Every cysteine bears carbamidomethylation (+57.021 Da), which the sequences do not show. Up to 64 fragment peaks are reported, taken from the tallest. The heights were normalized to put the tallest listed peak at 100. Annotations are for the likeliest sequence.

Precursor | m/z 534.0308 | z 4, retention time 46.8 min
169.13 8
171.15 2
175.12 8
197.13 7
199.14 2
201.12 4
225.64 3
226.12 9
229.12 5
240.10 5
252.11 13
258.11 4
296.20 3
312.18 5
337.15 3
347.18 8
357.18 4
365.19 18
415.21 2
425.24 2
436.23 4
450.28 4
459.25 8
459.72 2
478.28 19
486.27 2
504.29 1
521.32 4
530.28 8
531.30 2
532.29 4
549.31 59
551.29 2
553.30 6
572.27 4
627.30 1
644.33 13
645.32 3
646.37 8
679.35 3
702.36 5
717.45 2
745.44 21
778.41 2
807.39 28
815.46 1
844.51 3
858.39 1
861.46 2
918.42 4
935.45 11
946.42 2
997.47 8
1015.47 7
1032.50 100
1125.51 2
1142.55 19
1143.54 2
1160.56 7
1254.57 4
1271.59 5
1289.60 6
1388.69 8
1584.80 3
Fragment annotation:
169.13: PV-CO internal
171.15: VV-CO internal
175.12: y1
197.13: PV internal
199.14: VV internal
201.12: VE-CO internal
226.12: QP internal
229.12: VE internal
240.10: EQ-H2O internal
252.11: b2
258.11: EQ internal
296.20: PVV internal
312.18: y2
347.18: b3-H2O
357.18: VEQ internal
365.19: b3
425.24: PVVE internal
450.28: a4
459.25: y3
459.72: y7-NH3++
478.28: b4
521.32: a5
530.28: y4
531.30: b5-H2O
532.29: b5-NH3
549.31: b5
553.30: PVVEQ internal
572.27: y9-NH3++
627.30: y5-NH3
644.33: y5
646.37: b6
745.44: b7
807.39: y6
844.51: b8
918.42: y7-NH3
935.45: y7
1015.47: y8-NH3
1032.50: y8
1143.54: y9-NH3
1160.56: y9
1271.59: y10-H2O
1289.60: y10
1584.80: y13
First choice: HNLIAPVVEQPQYNAFHR
Confidence: 0.99
Chemical formula: C97H145N29O26; Monoisotopic mass: 2132.0916 Da; Explained intensity: 85%; Taxon: Sordaria macrospora; Measured neutral mass: 2132.094 Da

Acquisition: Biological source: Sordaria macrospora. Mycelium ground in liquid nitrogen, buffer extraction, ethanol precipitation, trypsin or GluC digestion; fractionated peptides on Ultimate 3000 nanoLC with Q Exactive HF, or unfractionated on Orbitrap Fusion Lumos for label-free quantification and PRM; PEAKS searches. Protein cleavage by trypsin.